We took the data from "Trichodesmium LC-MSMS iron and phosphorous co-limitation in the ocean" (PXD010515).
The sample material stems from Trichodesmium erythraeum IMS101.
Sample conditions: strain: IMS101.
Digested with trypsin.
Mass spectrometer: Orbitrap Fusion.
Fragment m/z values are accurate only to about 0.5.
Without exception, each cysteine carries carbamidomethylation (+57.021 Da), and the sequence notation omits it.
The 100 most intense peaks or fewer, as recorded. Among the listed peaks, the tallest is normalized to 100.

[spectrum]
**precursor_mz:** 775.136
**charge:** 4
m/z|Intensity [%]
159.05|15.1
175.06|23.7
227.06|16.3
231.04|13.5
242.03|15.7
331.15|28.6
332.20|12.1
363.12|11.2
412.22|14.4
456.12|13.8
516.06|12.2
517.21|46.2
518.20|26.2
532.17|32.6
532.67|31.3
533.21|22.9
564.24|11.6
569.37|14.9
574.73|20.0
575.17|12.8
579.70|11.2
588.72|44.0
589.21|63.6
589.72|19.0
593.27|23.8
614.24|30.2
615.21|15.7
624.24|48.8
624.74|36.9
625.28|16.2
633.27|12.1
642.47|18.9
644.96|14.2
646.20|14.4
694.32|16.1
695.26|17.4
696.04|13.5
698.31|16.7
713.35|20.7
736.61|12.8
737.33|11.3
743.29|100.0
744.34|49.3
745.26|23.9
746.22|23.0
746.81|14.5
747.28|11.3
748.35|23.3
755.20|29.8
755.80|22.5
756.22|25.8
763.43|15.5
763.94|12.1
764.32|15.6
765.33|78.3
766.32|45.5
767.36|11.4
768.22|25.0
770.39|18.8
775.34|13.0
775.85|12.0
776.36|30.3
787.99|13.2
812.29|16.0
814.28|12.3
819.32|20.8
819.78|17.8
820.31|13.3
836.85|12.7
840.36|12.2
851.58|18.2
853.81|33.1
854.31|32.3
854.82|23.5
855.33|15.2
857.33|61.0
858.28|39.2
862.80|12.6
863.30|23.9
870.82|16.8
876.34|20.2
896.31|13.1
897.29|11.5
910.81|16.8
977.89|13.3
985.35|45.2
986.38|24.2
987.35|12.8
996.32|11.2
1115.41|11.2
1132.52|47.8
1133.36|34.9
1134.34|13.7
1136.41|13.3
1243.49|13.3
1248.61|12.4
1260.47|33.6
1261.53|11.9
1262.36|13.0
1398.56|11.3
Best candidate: LRGEHTAPSNLAFDQSLQFQNPEWGVR [very high, 99%]
Mods: none
Elemental formula: C137H205N41O42
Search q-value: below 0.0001
Taxon: Trichodesmium erythraeum
Measured neutral mass: 3096.515 Da
Residues the ladder does not order: L1-E4, P8-N10, G25-V26
Peak identities:
m/z 175.06: y1
m/z 331.15: y3
m/z 517.21: y4
m/z 646.20: y5
m/z 743.29: y6
m/z 857.33: y7
m/z 985.35: y8
m/z 1132.52: y9
m/z 1260.47: y10
m/z 456.12: b4
m/z 593.27: b5
m/z 694.32: b6
m/z 765.33: b7
m/z 532.17: b10²⁺
m/z 589.21: b11²⁺
m/z 624.24: b12²⁺
m/z 698.31: b13²⁺
m/z 755.20: b14²⁺
m/z 819.32: b15²⁺
m/z 863.30: b16²⁺
m/z 840.36: y7-NH3
m/z 1115.41: y9-NH3
m/z 1243.49: y10-NH3
m/z 853.81: b16-H2O²⁺
m/z 737.33: a7
m/z 159.05: W immonium
m/z 744.34: y6 iso1
m/z 766.32: b7 iso1
m/z 858.28: y7 iso1
m/z 986.38: y8 iso1
m/z 1133.36: y9 iso1
m/z 1261.53: y10 iso1